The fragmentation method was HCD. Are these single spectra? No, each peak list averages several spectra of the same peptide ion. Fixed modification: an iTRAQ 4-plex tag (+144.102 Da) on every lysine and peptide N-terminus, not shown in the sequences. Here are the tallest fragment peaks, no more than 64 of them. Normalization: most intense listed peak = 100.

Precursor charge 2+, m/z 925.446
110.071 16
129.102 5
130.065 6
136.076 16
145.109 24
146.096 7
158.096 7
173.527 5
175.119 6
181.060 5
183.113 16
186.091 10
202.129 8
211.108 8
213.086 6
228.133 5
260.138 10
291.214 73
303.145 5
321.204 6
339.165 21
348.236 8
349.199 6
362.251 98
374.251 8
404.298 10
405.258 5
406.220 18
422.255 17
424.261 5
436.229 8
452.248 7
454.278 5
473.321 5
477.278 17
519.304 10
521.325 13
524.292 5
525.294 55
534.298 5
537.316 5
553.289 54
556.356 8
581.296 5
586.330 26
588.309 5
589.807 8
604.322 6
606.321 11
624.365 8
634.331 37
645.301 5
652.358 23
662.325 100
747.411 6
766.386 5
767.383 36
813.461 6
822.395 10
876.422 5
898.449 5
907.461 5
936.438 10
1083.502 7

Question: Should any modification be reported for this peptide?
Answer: No, none.

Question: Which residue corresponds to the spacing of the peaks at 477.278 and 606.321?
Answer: With a residue mass of 129.043, glutamate (E) matches the gap of 129.043.

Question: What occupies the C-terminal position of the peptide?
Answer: Lysine (K)

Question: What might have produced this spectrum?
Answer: GFGFVDFNSEEDAK (prob. 99%)

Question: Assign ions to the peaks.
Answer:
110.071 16 ?
129.102 5 ?
130.065 6 ?
136.076 16 ?
145.109 24 tag ion
146.096 7 ?
158.096 7 ?
173.527 5 ?
175.119 6 ?
181.060 5 ?
183.113 16 ?
186.091 10 ?
202.129 8 b1
211.108 8 ?
213.086 6 ?
228.133 5 ?
260.138 10 ?
291.214 73 y1
303.145 5 ?
321.204 6 a2
339.165 21 ?
348.236 8 ?
349.199 6 b2
362.251 98 y2
374.251 8 ?
404.298 10 ?
405.258 5 ?
406.220 18 b3
422.255 17 ?
424.261 5 ?
436.229 8 ?
452.248 7 ?
454.278 5 ?
473.321 5 ?
477.278 17 y3
519.304 10 ?
521.325 13 ?
524.292 5 ?
525.294 55 a4
534.298 5 ?
537.316 5 ?
553.289 54 b4
556.356 8 ?
581.296 5 ?
586.330 26 ?
588.309 5 y4-H2O
589.807 8 ?
604.322 6 ?
606.321 11 y4
624.365 8 a5
634.331 37 ?
645.301 5 ?
652.358 23 b5
662.325 100 ?
747.411 6 ?
766.386 5 ?
767.383 36 b6
813.461 6 ?
822.395 10 y6
876.422 5 ?
898.449 5 ?
907.461 5 ?
936.438 10 y7
1083.502 7 y8

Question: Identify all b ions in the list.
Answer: b1, b2, b3, b4, b5 and b6.

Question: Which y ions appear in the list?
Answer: y1, y2, y3, y4, y6, y7 and y8.

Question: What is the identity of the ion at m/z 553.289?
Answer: m/z 553.289 = b4; the first 4 residues (GFGF), charge 1+.